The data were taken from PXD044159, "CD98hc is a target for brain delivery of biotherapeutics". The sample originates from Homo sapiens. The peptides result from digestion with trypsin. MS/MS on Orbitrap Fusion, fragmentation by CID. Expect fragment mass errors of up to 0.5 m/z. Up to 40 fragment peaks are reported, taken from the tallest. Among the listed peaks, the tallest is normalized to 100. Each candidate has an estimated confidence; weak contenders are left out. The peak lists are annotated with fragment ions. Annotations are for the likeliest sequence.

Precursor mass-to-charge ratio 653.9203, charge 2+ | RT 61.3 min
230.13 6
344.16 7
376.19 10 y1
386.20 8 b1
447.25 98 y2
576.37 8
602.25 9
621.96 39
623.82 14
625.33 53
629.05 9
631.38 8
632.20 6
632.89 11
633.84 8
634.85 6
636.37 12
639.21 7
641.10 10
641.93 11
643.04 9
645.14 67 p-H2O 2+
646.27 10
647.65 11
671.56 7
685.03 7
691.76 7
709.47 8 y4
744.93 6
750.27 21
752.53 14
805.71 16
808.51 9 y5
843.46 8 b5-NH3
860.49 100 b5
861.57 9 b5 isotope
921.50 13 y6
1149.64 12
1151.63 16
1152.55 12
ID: [TMT6plex]-RIVFDAK[TMT6plex], 0.90
Modifications: a TMT 6/10/11-plex tag on the N-terminus and a TMT 6/10/11-plex tag on K7
Precursor error: +6.6 ppm
Matched intensity: 47%
Bond coverage: 5 of 6
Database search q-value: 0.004
Source protein: Protein disulfide-isomerase TMX3 (TMX3, Q96JJ7)
Residues: 358-364
Organism: Homo sapiens
Residues whose order the peaks leave open: F4-D5